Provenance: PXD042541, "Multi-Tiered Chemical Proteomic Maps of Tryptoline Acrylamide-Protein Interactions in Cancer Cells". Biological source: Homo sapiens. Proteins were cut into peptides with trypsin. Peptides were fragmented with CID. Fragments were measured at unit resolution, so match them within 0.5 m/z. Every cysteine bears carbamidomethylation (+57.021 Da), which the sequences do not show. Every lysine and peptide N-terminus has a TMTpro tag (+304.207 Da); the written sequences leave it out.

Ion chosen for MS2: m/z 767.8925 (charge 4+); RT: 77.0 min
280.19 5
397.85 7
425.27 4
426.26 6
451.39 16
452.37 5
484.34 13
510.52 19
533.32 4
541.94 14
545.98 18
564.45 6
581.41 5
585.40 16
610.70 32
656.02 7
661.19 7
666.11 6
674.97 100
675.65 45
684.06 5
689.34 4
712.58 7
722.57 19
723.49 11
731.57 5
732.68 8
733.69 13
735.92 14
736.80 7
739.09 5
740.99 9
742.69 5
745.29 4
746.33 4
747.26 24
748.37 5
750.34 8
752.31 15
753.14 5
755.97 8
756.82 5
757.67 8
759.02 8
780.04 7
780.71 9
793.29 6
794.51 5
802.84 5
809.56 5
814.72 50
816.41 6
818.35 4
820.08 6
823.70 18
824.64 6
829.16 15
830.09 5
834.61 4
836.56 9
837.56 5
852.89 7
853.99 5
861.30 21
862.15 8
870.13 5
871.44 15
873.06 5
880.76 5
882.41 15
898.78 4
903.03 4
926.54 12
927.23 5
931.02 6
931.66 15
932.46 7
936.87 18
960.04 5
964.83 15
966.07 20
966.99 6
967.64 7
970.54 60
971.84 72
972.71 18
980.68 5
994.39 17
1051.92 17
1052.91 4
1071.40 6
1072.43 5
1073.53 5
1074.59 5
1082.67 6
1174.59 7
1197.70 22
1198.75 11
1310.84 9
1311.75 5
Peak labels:
mz,ion
425.27,y3
484.34,y7^2
510.52,b5^2
541.94,y8^2
545.98,b6^2
585.40,y4
610.70,b7^2
674.97,b8^2
712.58,y11^2
722.57,y5
723.49,y5 iso1
747.26,y12-H2O^2
755.97,y12^2
814.72,b11-H2O^2
823.70,b11^2 or a3
829.16,b18^3
836.56,y6
837.56,y6 iso1
861.30,y14^2
871.44,b12-H2O^2
882.41,b19^3
936.87,b13^2 or b20^3
967.64,y7
994.39,b14^2
1051.92,b15^2
1082.67,y8
1197.70,y9
1198.75,y9 iso1
1310.84,y10
1311.75,y10 iso1
Ranking: {"GKGPAAEEPLSLLDDMNHCYSR": "very strong"}
Mods: only the fixed ones
Bonds covered: 14 of 21
Source protein: DNA-binding protein inhibitor ID-3 (ID3, Q02535)
Location: 29-50
Order not fixed by the main ion series: G1-A5, P9-L10, Y20-R22